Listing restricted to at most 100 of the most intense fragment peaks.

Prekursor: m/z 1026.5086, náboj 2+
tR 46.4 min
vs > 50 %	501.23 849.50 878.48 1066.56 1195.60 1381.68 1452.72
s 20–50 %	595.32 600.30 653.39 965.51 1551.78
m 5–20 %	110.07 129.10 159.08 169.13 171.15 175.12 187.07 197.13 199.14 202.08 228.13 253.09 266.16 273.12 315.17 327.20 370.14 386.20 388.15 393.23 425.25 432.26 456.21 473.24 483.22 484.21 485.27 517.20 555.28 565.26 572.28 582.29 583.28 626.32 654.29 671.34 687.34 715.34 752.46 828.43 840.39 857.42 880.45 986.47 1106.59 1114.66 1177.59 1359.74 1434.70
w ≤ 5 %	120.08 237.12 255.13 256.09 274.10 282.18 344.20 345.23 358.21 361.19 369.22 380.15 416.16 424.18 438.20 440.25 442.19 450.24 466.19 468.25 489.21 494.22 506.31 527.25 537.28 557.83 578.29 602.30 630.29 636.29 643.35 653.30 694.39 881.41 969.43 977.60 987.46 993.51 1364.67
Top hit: DASNLVAWETSPSVYSGIR - near certain
PTMs: none
Calculated monoisotopic mass: 2050.9960 Da
Bond coverage: 15 of 18
Protein: Inositol polyphosphate-5-phosphatase A (INPP5A, Q14642)
Location: 188-206
Taxon: Homo sapiens
Measured neutral mass: 2051.003 Da
Marked peaks: 1452.72 -> y13+ | 1381.68 -> y12+ | 501.23 -> b5+ | 1195.60 -> y11+ | 878.48 -> y8+ | 1066.56 -> y10+ | 965.51 -> y9+ | 1551.78 -> y14+ | 600.30 -> b6+ | 595.32 -> y5+ | 370.14 -> b4-H2O+ | 671.34 -> b7+ | 484.21 -> b5-NH3+ | 388.15 -> b4+ | 175.12 -> y1+ | 583.28 -> b6-NH3+ | 473.24 -> a5+ | 432.26 -> y4+ | 483.22 -> b5-H2O+ | 386.20 -> internal-ASNL | 315.17 -> internal-SNL | 187.07 -> b2+ | 857.42 -> b8+ | 202.08 -> internal-SN | 582.29 -> b6-H2O+ | 1177.59 -> y11-H2O+ | 327.20 -> internal-NLV | 986.47 -> b9+ | 1434.70 -> y13-H2O+ | 840.39 -> b8-NH3+ | 228.13 -> internal-NL | 273.12 -> internal-ASN | 159.08 -> a2+ | 345.23 -> y3+ | 256.09 -> b3-H2O+ | 694.39 -> y6+ | 274.10 -> b3+ | 969.43 -> b9-NH3+

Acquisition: Species of origin: Homo sapiens. Which fragmentation method? HCD.